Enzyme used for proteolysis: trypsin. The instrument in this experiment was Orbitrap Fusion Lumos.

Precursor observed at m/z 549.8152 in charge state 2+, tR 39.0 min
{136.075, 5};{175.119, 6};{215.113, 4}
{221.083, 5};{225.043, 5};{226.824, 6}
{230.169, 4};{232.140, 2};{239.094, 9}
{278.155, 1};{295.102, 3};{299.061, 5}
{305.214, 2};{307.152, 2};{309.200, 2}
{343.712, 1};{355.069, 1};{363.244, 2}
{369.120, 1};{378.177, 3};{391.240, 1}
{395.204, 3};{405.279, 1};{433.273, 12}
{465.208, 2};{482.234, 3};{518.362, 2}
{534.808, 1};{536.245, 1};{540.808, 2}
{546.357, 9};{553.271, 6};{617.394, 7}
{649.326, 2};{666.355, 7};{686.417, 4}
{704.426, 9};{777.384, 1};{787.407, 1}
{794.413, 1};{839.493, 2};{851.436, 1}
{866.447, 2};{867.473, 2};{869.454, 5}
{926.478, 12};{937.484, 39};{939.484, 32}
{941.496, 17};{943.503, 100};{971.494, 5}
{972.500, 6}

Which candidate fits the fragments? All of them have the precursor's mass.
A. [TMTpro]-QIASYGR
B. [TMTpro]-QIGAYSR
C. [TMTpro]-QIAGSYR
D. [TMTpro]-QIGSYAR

A: [TMTpro]-QIASYGR. The number of matched b and y ions is 10 for A, 5 for B, 7 for C and 5 for D.

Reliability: 99%
Assigned peaks: 136.08 immonium Y, 175.12 y1, 215.11 y2-NH3, 232.14 y2, 305.21 cleaved tag, 378.18 y3-NH3, 395.20 y3, 405.28 a1, 433.27 b1, 465.21 y4-NH3, 482.23 y4, 518.36 a2, 536.25 y5-NH3, 540.81 p-H2O²⁺, 546.36 b2, 553.27 y5, 617.39 b3, 649.33 y6-NH3, 666.36 y6, 686.42 b4-H2O, 704.43 b4